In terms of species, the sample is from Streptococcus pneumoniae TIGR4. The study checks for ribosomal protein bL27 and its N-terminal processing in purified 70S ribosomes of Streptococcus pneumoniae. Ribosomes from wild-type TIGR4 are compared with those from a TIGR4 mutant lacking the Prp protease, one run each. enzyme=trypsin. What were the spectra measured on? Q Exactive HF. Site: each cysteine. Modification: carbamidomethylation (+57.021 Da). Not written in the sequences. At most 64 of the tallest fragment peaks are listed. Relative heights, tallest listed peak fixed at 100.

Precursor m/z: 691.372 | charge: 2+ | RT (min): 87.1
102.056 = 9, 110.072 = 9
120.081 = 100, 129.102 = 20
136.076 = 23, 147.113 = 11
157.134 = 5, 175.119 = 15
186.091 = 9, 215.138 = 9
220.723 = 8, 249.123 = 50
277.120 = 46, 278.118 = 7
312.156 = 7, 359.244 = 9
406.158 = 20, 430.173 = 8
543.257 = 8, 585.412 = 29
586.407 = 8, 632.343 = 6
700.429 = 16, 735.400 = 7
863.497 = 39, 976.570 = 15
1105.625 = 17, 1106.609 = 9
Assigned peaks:
m/z 175.119: y1
m/z 359.244: y3
m/z 585.412: y5
m/z 700.429: y6
m/z 863.497: y7
m/z 976.570: y8
m/z 1105.625: y9
m/z 277.120: b2
m/z 406.158: b3
m/z 249.123: a2
m/z 102.056: Imm-E
m/z 120.081: Imm-F
m/z 136.076: Imm-Y
Interpretation: FEEIYDLIAIR
Est. probability: 99%
Elemental formula: C65H100N14O19 | Matched intensity: 75% | Bonds covered: 7 of 10 | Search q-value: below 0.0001 | Taxon: Streptococcus pneumoniae